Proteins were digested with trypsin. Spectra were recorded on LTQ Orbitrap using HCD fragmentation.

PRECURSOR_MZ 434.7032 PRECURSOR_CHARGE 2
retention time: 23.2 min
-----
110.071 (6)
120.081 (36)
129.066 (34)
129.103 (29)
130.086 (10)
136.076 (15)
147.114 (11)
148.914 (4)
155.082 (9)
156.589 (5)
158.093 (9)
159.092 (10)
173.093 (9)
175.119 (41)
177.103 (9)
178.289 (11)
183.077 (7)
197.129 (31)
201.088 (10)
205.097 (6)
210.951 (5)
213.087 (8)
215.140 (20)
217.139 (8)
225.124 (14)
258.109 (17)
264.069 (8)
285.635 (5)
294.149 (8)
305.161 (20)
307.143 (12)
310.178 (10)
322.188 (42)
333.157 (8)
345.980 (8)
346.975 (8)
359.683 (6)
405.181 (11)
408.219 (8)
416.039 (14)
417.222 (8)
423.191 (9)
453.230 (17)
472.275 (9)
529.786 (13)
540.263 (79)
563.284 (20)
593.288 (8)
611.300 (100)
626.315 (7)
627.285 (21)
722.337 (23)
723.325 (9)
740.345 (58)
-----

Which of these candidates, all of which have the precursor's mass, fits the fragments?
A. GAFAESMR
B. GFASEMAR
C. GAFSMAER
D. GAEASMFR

Best fit: D
The b and y ion matches total 3 for A, 2 for B, 3 for C and 8 for D.

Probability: 0.99
Fragment annotation: 120.081 [Imm-F]; 129.066 [b2]; 158.093 [y1-17]; 173.093 [internal AE-28]; 175.119 [y1]; 183.077 [internal AE-18]; 201.088 [internal AE]; 258.109 [b3]; 305.161 [y2-17]; 322.188 [y2]; 453.230 [y3]; 540.263 [y4]; 593.288 [y5-18]; 611.300 [y5]; 722.337 [y6-18]; 740.345 [y6]